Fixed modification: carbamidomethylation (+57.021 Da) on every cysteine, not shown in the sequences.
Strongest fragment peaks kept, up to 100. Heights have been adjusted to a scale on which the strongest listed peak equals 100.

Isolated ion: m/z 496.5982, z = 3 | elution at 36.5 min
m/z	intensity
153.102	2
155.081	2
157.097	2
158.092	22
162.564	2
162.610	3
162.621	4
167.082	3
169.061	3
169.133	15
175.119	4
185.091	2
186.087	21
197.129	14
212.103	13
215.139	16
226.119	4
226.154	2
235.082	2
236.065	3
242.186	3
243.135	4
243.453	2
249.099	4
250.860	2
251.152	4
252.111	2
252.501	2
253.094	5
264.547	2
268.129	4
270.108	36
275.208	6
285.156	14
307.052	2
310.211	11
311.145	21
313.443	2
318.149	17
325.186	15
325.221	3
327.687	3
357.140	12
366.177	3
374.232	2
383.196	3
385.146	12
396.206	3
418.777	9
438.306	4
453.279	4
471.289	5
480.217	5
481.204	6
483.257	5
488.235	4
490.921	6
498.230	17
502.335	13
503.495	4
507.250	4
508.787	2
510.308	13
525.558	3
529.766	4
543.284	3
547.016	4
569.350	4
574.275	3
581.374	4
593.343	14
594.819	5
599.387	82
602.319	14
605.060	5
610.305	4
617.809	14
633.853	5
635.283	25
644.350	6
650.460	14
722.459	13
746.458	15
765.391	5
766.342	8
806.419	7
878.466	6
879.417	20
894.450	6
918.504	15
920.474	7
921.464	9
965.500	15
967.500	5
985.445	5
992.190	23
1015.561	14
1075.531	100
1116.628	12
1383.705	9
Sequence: NAVKPVLMHLDNH
Conf.: almost certain, 99%
Next best: none
Mods: none; Elemental formula: C65H106N20O18S; Theoretical neutral mass: 1486.7715 Da; Intensity explained: 37%; Neutral mass: 1486.773 Da; Termini: one end was not made by the enzyme; Order not fixed by the main ion series: N1-A2, D11-H13
Fragment ions: {"y9": 1075.531, "y5": 635.283, "a2": 158.092, "b2": 186.087, "y7": 879.417, "y5^2": 318.149, "y4": 498.230, "b3": 285.156, "y10^2": 602.319, "b7": 722.459, "b5": 510.308, "y3": 385.146, "int. PVL": 310.211, "y6": 766.342, "y4-NH3": 481.204, "p-NH3^3": 490.921, "y2-NH3": 253.094, "y4-H2O": 480.217, "b3-NH3": 268.129, "int. KPVL": 438.306, "y9-NH3^2": 529.766, "int. HLD": 366.177, "b2-NH3": 169.061, "int. VKP": 325.221, "y2-H2O": 252.111}

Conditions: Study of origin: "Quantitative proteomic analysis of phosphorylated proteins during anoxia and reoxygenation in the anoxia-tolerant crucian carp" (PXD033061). The sample derives from Carassius carassius. Experimental condition: material: brain; extract: phosphopeptides (TiO2 enrichment). The sample was digested using trypsin. The measurements were made on Q Exactive.